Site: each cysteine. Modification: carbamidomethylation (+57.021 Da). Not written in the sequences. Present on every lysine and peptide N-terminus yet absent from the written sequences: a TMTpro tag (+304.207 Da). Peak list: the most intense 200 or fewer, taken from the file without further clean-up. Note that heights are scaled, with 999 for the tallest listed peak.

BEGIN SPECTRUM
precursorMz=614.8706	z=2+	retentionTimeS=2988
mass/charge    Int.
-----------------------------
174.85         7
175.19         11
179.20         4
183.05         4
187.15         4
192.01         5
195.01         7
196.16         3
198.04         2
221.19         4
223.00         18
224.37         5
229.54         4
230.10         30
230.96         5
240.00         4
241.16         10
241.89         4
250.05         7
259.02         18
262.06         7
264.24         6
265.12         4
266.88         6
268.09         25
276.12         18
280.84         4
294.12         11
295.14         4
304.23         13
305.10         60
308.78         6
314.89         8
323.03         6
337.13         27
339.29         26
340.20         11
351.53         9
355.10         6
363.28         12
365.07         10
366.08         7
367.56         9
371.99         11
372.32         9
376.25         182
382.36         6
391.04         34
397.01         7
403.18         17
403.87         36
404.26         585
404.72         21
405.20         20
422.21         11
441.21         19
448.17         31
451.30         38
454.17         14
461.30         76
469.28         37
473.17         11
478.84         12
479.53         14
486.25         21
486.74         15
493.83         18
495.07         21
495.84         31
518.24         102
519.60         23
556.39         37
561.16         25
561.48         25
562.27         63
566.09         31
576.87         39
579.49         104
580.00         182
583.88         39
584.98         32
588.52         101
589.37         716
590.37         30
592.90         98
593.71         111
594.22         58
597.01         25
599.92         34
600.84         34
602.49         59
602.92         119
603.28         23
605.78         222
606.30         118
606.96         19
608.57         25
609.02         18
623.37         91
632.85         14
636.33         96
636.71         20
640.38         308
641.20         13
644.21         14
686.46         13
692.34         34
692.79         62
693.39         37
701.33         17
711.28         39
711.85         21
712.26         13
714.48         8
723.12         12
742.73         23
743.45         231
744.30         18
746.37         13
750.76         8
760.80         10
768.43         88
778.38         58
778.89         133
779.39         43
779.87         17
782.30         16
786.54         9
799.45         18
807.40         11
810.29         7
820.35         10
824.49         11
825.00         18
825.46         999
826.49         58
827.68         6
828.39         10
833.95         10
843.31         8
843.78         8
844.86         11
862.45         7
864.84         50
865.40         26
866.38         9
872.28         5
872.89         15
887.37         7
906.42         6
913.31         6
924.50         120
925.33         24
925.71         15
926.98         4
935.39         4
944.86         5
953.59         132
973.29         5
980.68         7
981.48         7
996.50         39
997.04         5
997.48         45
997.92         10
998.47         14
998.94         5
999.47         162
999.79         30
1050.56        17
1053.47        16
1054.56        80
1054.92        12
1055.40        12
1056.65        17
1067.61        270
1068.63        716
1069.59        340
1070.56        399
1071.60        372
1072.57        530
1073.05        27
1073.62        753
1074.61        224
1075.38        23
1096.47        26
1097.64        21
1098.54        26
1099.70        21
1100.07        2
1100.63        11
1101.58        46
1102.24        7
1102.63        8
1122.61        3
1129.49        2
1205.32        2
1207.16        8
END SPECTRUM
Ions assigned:
486.25 y4+
640.38 y6+ +PG
768.43 y8+ +GA
825.46 y9+ +G
404.26 b1+ +V
461.30 b2+ +G
518.24 b3+ +G
589.37 b4+ +A
743.45 b6+ +PG
953.59 b8+ +PI
1054.56 b9+ +T
469.28 y4-NH3+
623.37 y6-NH3+
693.39 y7-H2O+
376.25 a1+
605.78 p-H2O++
590.37 b4+ iso1
641.20 y6+ iso1
744.30 b6+ iso1
826.49 y9+ iso1
ID: VGGAPGPITR
Assignment confidence: 0.99
Matched intensity: 34%; Cleavages seen: 7 of 9; Protein: Vanadium chloroperoxidase (KY5_2585c, A0A291Q7Z3); Order not shown by the fragments: P5-G6, P7-I8

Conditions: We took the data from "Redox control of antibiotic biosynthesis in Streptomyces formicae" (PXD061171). Organism of origin: Streptomyces formicae. Recorded for this sample: material: whole-cell biomass; medium: SFM agar; time: 5 days growth. The proteins had been digested by trypsin. The mass spectrometer used was Orbitrap Eclipse, with CID as the fragmentation method. MS2 resolution: low (0.5 m/z tolerance).